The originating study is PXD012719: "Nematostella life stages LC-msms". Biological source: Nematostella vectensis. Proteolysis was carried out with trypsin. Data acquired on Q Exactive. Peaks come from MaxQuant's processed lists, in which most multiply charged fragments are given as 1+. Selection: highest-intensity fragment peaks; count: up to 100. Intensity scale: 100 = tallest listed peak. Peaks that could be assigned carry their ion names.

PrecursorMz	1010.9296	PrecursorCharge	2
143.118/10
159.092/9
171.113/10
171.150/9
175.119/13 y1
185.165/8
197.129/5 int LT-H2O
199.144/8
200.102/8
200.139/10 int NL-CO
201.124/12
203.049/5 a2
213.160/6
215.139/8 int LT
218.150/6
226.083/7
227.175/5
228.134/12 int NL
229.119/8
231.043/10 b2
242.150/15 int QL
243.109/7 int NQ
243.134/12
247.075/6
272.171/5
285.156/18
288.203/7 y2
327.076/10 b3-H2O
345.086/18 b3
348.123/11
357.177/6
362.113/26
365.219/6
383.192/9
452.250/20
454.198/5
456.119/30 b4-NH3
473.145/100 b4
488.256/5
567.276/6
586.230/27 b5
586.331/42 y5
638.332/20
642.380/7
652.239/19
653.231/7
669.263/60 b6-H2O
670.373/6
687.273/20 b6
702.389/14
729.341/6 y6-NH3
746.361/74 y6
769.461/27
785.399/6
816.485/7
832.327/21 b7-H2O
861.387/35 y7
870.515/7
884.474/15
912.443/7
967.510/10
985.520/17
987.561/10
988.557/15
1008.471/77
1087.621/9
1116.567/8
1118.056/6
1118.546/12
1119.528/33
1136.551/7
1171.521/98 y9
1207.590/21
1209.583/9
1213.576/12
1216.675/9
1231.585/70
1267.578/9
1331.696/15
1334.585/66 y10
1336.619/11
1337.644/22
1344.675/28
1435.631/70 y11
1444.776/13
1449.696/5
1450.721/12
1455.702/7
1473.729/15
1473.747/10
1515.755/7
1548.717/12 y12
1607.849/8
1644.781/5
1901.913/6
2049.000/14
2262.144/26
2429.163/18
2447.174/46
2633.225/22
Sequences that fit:
1) C(pyrocam)SNQLTYYFDC(cam)PSNLR	favoured
Observed mass: 2019.845 Da